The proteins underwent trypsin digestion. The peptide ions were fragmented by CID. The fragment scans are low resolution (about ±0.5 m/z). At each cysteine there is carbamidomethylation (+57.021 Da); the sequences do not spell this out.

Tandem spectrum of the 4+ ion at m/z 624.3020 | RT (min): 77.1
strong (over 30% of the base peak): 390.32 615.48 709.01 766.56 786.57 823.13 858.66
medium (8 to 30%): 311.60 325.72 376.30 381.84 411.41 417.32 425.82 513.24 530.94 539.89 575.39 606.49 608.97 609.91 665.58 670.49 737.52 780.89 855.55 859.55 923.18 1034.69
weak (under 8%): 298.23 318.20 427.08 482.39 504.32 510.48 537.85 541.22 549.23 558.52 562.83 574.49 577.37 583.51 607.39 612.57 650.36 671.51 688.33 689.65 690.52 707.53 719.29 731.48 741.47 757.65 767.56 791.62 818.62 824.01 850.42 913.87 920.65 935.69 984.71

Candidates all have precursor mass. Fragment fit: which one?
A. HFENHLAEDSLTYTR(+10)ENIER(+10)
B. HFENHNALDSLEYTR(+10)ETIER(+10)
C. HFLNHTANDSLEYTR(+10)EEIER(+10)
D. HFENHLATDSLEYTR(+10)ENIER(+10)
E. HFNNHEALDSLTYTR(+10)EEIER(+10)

The answer is E, HFNNHEALDSLTYTR(+10)EEIER(+10).

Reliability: 99%
Marked peaks:
325.72 b5++
390.32 b6++
425.82 b7++
513.24 b4+
539.89 b9++
608.97 y9++
650.36 b5+
665.58 y10++
709.01 y11++
737.52 y18+++
766.56 y12++
786.57 y19+++
823.13 y13++
850.42 b7+
858.66 y14++
923.18 y15++
1034.69 b17++